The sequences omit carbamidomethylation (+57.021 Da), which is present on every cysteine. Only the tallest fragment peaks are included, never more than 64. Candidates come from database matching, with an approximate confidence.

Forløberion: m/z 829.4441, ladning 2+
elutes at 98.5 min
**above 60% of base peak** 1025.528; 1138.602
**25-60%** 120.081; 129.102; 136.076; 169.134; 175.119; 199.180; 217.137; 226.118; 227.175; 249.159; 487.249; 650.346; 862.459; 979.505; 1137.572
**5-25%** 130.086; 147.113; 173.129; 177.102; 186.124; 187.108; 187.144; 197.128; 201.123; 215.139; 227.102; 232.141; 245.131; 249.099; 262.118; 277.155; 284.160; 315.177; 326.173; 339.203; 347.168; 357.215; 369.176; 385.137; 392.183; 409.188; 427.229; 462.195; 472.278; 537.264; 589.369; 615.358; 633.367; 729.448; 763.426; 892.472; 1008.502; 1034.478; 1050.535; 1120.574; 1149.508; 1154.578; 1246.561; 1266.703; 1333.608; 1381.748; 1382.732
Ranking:
1. YIDKLYGSETLLSR (99%)
PTMs: none; Calculated mass: 1656.8723 Da; Precursor error: +0.8 ppm; Matched intensity: 36%; Bond coverage: 8 of 13; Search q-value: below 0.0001; Neutral mass: 1656.874 Da
Annotated peaks: {"immonium Y": 136.08, "y1+": 175.12, "a2+": 249.16, "b2+": 277.16, "int. IDK": 357.22, "b3+": 392.18, "b7++": 427.23, "y5+": 589.37, "b5-H2O+": 615.36, "b5+": 633.37, "y8+": 862.46, "y9-NH3+": 1008.50, "y9+": 1025.53, "y10+": 1138.60, "y11+": 1266.70, "y12+": 1381.75}

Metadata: Sample origin: Schistosoma mansoni. The sample: material: male posterior third (back end); time: adult, 45 days after mouse infection; sex: male. Digestion was done with trypsin.